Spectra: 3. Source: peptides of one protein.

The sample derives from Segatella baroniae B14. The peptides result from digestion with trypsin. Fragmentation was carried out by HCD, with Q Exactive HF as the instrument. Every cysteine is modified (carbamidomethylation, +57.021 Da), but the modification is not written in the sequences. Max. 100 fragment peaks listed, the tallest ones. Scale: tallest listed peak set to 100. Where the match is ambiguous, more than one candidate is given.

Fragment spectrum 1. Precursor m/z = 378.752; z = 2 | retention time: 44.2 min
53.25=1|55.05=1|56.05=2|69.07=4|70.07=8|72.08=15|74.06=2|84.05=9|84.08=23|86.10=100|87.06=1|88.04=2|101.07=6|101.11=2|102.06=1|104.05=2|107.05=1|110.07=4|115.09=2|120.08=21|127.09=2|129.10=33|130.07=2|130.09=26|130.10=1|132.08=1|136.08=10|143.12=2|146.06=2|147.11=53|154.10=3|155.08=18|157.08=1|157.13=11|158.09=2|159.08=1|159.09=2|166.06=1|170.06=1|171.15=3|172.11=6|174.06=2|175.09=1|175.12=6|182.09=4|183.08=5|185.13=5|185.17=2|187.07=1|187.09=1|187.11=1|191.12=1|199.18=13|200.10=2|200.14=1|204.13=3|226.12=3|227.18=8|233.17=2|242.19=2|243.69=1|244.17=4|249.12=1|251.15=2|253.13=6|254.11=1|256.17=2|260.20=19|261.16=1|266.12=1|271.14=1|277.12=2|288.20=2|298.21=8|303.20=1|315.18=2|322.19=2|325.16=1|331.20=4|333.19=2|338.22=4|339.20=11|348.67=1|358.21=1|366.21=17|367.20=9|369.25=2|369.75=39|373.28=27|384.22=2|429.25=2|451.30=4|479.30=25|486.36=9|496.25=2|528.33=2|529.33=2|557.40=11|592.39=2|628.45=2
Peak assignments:
y1 +K 147.11
y2 +I 260.20
y3 +L 373.28
y4 +I 486.36
y4(2+) 243.69
y5 +A 557.40
y6 +A 628.45
b2 +QA 200.10
b3 +A 271.14
b4 +I 384.22
y1-H2O 129.10
y1-NH3 130.09
y2-H2O 242.19
b2-H2O 182.09
b2-NH3 183.08
b3-H2O 253.13
b3-NH3 254.11
b4-H2O 366.21
b4-NH3 367.20
b5-H2O 479.30
b6-H2O 592.39
a1 101.07
a2 172.11
precursor-H2O(2+) 369.75
int. AI-CO 157.13
int. AI 185.13
int. IL-CO 199.18
int. IL 227.18
int. AAI 256.17
int. AIL 298.21
int. AAIL 369.25
immonium Q-NH3 84.05
immonium K-NH3 84.08
immonium L/I 86.10
immonium K 101.11
Candidates, best first:
1. QAAILIK 0.99

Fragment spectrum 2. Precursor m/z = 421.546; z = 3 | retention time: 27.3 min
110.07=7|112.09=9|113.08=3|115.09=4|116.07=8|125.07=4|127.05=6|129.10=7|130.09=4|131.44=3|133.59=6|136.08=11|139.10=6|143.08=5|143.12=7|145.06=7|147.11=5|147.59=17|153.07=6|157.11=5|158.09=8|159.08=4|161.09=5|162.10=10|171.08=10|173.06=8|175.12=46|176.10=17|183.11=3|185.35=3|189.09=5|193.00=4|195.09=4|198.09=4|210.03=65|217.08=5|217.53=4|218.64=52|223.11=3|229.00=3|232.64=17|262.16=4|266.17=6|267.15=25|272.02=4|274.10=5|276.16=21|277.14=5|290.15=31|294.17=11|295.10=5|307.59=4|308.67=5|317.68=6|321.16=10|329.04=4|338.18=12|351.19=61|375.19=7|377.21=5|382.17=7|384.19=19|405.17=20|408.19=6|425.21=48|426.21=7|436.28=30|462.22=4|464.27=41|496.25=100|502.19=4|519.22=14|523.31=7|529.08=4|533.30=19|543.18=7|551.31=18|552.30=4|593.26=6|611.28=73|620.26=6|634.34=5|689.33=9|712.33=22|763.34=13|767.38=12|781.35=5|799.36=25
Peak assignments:
y1 +R 175.12
y2 +Y 338.18
y3 +S 425.21
y4 +A 496.25
y5 +D 611.28
y6 +T 712.33
y7 +S 799.36
b2 +RH 294.17
b2(2+) 147.59
b3 +G 351.19
b3(2+) 176.10
b4 +L 464.27
b4(2+) 232.64
b5 +S 551.31
b5(2+) 276.16
b7 +TD 767.38
b7(2+) 384.19
y1-H2O 157.11
y1-NH3 158.09
y2-NH3 321.16
y3-NH3 408.19
y5-H2O 593.26
y7-H2O 781.35
b2-NH3 277.14
b5-H2O 533.30
b5-H2O(2+) 267.15
b6-H2O 634.34
b6-H2O(2+) 317.68
b7-H2O(2+) 375.19
a2 266.17
a4 436.28
a5 523.31
int. AS 159.08
int. ST-CO 161.09
int. ST-H2O 171.08
int. ST 189.09
int. HG 195.09
int. TD 217.08
int. DAS 274.10
immonium H 110.07
immonium R-NH3 112.09
immonium Y 136.08
Candidates, best first:
1. RHGLSTDASYR 0.99

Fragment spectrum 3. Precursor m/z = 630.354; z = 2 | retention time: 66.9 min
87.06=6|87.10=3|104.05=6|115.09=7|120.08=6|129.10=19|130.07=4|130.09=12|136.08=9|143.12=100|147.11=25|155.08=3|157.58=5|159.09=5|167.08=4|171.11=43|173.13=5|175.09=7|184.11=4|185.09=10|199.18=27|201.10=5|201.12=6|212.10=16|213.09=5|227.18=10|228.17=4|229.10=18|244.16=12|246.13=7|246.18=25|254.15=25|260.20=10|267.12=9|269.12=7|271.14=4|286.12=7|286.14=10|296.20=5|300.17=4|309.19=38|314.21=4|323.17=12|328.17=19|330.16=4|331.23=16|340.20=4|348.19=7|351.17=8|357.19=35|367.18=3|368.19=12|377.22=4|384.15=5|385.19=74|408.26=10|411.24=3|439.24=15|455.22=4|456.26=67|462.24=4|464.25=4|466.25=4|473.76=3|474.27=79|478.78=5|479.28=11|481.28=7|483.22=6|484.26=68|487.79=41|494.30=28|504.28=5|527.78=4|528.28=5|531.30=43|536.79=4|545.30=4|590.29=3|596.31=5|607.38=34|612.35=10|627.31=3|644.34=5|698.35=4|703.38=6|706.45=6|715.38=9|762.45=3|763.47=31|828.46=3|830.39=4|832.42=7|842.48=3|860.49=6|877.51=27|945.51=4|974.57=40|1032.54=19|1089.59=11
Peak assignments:
y1 +K 147.11
y2 +L 260.20
y3 +A 331.23
y4 +Y 494.30
y5 +I 607.38
y6 +V 706.45
y7 +G 763.47
y8 +N 877.51
y9 +P 974.57
y9(2+) 487.79
y10 +D 1089.59
y10(2+) 545.30
b2 +GI 171.11
b3 +D 286.14
y1-H2O 129.10
y1-NH3 130.09
y3-NH3 314.21
y8-NH3 860.49
y9-NH3(2+) 479.28
y10-NH3(2+) 536.79
a2 143.12
int. PNG 269.12
int. NGV 271.14
int. IYA 348.19
int. PNGV 368.19
int. DPNG 384.15
int. PNGVI 481.28
int. PNGVIY 644.34
immonium N 87.06
immonium Y 136.08
Candidates, best first:
1. GIDPNGVIYALK 0.99

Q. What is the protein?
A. Phenylalanine--tRNA ligase beta subunit (pheT_2, D8DYS6).

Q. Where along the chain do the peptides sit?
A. RHGLSTDASYR (174-184), GIDPNGVIYALK (188-199), QAAILIK (200-206).

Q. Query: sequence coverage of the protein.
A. 30 of the 634 residues, or 5%.